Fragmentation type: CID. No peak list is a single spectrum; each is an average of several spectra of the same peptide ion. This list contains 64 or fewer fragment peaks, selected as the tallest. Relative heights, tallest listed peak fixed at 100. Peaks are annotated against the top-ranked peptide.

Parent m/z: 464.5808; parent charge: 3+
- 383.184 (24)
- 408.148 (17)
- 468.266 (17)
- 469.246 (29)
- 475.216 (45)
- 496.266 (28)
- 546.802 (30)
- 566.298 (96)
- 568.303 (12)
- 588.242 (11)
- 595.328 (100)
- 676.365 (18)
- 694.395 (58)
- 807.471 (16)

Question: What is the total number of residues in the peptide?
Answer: 13 residues long.

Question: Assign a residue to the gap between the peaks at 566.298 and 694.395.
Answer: Between the peaks lies a gap of 128.097, matching lysine (K), for which the residue mass is 128.095.

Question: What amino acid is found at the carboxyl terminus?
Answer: K = lysine.

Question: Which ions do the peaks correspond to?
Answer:
y4+	469.246
y5+ +P	566.298
y6+ +K	694.395
y7+ +I	807.471
y10++ +GEV	546.802
y11++ +P	595.328
int(PGEV)	383.184
int(PGEVI)	496.266

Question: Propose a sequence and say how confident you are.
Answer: SDPGEVIKPGQHK [0.99]

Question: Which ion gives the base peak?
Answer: m/z: 595.328 | Ion: y11++ | Description: the last 11 residues (PGEVIKPGQHK), charge 2+